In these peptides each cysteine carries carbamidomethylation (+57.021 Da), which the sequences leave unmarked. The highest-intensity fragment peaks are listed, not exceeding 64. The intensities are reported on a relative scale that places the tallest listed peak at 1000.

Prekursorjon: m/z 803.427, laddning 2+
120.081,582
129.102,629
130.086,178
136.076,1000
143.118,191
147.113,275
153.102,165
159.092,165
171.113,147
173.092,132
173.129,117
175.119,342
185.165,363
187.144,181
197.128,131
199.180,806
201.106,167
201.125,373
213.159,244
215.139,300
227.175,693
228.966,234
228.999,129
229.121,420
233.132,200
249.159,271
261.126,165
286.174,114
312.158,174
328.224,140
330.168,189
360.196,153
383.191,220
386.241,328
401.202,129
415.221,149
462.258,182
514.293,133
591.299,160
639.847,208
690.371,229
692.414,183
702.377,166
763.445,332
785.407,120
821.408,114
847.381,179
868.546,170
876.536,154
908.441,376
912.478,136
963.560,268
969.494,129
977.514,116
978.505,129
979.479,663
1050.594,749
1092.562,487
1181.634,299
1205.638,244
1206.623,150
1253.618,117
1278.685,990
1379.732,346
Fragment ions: 147.113 (y1); 462.258 (y4); 591.299 (y5); 690.371 (y6); 821.408 (y7); 908.441 (y8); 979.479 (y9); 1092.562 (y10); 1205.638 (y11); 229.121 (b2); 330.168 (b3); 401.202 (b4); 514.293 (b5); 129.102 (y1-18); 130.086 (y1-17); 312.158 (b3-18); 383.191 (b4-18); 201.125 (a2); 415.221 (int ETAL)
Best hit: VETALIASMVESVEK 99%
Molecular formula: C69H120N16O25S
Calculated monoisotopic mass: 1604.8331 Da
Intensity explained: 30%
Bonds covered: 11 of 14
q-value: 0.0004
Measured neutral mass: 1604.839 Da

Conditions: The sample: organism: Metallosphaera javensis and Candidatus Micrarchaeota ARM-1; material: whole cells; treatment: co-culture with symbiont ARM-1. Proteolysis: trypsin. MS/MS on Orbitrap Exploris 480, fragmentation by HCD.